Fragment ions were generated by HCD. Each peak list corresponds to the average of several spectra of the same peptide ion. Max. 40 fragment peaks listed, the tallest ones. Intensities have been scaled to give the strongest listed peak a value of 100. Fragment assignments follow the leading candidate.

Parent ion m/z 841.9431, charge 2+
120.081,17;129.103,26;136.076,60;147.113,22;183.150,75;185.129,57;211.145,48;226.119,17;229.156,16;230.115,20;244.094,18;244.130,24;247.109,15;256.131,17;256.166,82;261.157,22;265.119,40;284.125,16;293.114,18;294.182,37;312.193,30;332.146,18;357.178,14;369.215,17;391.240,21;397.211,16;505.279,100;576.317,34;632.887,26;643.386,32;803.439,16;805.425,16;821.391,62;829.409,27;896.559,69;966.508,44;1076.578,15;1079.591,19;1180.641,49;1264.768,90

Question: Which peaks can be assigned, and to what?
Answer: y(1)+ = 147.11 | y(2)+ = 261.16 | y(4)+ = 505.28 | y(5)+ = 576.32 | y(7)+ = 803.44 | y(8)+ = 966.51 | y(9)+ = 1079.59 | y(10)+ = 1180.64 | b(2)+ = 293.11 | y(1)-H2O+ = 129.10 | y(2)-NH3+ = 244.13 | a(2)+ = 265.12 | int(PIT-H2O) = 294.18 | int(PIT) = 312.19 | immonium F = 120.08 | immonium Y = 136.08

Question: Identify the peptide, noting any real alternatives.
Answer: EYPITIYNIAPFNK, confident, 99%

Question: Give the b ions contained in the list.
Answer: b2.

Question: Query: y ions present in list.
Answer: y1, y2, y4, y5, y7, y8, y9 and y10.

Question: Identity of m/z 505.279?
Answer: What appears at m/z 505.279 is y(4)+, namely the last 4 residues (PFNK), charge 1+.